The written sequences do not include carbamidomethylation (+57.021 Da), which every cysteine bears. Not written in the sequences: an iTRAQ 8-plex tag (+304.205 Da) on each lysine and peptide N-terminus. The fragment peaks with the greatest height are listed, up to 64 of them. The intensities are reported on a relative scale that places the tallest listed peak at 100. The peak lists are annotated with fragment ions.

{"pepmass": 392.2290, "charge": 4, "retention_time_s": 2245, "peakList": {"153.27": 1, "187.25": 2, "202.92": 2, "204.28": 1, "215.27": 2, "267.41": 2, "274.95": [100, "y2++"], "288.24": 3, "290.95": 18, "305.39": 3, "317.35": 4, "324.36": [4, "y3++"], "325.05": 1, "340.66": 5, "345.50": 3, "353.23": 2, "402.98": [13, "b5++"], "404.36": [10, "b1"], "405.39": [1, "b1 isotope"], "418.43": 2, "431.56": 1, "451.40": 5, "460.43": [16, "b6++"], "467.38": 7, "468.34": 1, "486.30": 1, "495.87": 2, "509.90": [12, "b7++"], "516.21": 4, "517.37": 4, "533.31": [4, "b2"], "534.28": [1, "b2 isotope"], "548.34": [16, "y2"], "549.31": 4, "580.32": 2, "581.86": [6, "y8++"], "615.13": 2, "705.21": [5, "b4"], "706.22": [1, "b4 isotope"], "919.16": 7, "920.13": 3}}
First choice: VEGDVDVPK, 0.99
Modifications: only the fixed ones
Elemental formula: C55[13C]14H116N16[15N]2O22
Monoisotopic mass: 1564.8922 Da
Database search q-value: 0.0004
Source protein: Gasdermin A (Gsdma, D3ZA32)

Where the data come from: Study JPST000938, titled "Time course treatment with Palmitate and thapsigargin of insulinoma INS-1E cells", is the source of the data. Material from Rattus rattus was analysed. Sample conditions: material: INS-1E insulinoma cells; strain: INS-1E. The sample was digested using trypsin. Data were collected with CID fragmentation on LTQ Orbitrap Velos. Fragments were measured at unit resolution, so match them within 0.5 m/z.